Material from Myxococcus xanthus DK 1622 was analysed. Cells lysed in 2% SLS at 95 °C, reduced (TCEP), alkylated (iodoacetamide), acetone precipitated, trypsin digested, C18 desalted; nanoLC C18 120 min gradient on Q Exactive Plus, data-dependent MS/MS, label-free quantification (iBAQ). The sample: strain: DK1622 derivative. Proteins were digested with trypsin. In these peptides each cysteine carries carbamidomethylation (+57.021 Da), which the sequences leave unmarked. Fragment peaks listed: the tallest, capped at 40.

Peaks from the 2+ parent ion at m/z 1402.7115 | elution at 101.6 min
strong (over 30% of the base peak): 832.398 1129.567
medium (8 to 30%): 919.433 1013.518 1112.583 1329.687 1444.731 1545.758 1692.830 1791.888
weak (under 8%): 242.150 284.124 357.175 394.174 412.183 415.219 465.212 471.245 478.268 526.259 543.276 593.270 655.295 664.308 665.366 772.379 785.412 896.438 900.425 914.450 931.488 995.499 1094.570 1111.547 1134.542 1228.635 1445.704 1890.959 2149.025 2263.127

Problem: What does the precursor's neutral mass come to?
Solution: First m/z − 1.00728, then × 2: 2803.408 Da.

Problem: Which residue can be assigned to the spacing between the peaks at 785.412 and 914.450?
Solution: gap=129.038; residue=glutamate (E); residue mass=129.043

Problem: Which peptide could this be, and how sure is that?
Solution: {"IQDSVLEEVVFTDTVPLSPAAQACSK": "almost certain, 99%"}

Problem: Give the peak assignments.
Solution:
b2 242.15
b3 357.18
y3 394.17
DSVL internal 415.22
y4 465.21
VLEE internal 471.25
b5-NH3 526.26
b5 543.28
y5 593.27
y6 664.31
b7 785.41
y8 832.40
y17^2 896.44
b8 914.45
y9 919.43
b9-H2O 995.50
b9 1013.52
b10-H2O 1094.57
y11-H2O 1111.55
b10 1112.58
y11 1129.57
y12 1228.64
y13 1329.69
y14 1444.73
y15 1545.76
y16 1692.83
y17 1791.89
y18 1890.96
y20 2149.03

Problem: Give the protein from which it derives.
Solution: Ribose-phosphate pyrophosphokinase (prs, Q1D294), residues 263 to 288.

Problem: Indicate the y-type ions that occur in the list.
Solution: y3, y4, y5, y6, y8, y9, y11, y12, y13, y14, y15, y16, y17, y18 and y20.

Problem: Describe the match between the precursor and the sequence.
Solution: The m/z calculates to 1402.7048, so the error is +4.8 ppm.